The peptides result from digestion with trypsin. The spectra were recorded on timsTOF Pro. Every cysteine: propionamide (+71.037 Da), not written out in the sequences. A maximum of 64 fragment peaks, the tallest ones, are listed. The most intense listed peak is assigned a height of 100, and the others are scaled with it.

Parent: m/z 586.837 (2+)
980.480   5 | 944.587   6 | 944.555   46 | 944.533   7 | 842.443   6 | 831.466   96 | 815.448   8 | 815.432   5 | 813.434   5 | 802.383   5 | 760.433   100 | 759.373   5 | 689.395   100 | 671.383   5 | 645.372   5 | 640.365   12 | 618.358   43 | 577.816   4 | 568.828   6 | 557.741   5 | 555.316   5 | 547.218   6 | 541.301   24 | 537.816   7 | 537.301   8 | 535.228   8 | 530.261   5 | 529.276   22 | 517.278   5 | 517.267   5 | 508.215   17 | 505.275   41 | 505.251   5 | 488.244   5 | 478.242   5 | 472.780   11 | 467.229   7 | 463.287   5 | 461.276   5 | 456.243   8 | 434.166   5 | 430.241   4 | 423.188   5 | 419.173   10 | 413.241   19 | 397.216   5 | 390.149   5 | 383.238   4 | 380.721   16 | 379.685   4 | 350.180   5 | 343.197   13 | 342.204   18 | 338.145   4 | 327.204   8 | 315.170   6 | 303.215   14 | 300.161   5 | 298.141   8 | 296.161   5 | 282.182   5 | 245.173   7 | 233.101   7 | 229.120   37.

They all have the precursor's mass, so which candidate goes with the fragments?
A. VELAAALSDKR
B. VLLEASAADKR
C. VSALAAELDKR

The answer is A.

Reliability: 99%
Ions assigned: 303.22 = y2, 505.28 = y4, 618.36 = y5, 689.40 = y6, 760.43 = y7, 380.72 = y7(2+), 831.47 = y8, 944.56 = y9, 472.78 = y9(2+), 537.30 = y10(2+), 229.12 = b2, 342.20 = b3, 413.24 = b4, 555.32 = b6, 488.24 = y4-NH3, 671.38 = y6-H2O, 327.20 = int(LAAA), 343.20 = int(AALS)